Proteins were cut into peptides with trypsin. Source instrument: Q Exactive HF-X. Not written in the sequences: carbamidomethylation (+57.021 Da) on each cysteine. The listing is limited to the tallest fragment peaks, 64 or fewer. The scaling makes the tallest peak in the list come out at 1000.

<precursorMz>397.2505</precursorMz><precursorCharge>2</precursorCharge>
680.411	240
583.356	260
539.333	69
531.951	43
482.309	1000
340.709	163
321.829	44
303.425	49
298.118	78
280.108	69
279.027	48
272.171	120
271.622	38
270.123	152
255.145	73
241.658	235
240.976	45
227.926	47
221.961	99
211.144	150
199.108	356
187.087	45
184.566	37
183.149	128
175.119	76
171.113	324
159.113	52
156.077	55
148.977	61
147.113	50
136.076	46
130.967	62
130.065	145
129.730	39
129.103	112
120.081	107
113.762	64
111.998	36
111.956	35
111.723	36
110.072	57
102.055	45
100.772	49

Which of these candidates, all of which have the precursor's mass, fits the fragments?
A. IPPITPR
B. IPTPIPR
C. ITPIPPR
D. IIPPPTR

Best fit: B
Tally of matched b and y ions: 6 for A, 8 for B, 6 for C and 3 for D.

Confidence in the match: almost certain, 98%
Marked peaks: y1 (175.119), y2 (272.171), y4 (482.309), y4++ (241.658), y5 (583.356), y6 (680.411), y6++ (340.709), b2 (211.144), y2-NH3 (255.145), a2 (183.149), internal-PT-CO (171.113), internal-PT (199.108)